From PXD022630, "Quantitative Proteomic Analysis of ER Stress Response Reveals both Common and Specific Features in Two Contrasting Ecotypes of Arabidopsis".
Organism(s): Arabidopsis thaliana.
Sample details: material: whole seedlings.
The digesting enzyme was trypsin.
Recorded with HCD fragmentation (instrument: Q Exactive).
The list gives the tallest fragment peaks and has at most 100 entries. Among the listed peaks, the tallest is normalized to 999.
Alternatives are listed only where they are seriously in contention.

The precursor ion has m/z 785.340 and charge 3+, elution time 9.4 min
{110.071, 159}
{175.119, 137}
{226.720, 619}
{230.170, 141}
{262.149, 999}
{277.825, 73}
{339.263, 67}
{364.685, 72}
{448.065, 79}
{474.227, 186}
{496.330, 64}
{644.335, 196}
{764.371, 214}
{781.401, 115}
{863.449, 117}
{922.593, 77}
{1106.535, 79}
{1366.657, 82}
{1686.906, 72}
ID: [+229.1629]-SVC[+57.0215]TSVNEC[+57.0215]M[+15.9949]C[+57.0215]HGIPDSR
Estimated probability: 0.90
PTMs: a TMT 6/10/11-plex tag on the N-terminus, carbamidomethylation on C3, carbamidomethylation on C9, oxidation on M10 and carbamidomethylation on C11; Formula: C89[13C]4H153N28[15N]O34S4; Intensity explained: 66%; Backbone bonds with an ion: 8 of 17; Order not fixed by the main ion series: S1-S5, N7-E8, C9-C11, G13-I14, P15-D16
Annotated peaks: [(262.15, "y2"), (764.37, "b5"), (644.34, "y6"), (474.23, "y4"), (110.07, "immonium H"), (230.17, "cleaved tag"), (175.12, "y1"), (863.45, "b6"), (781.40, "y7"), (1106.54, "b8")]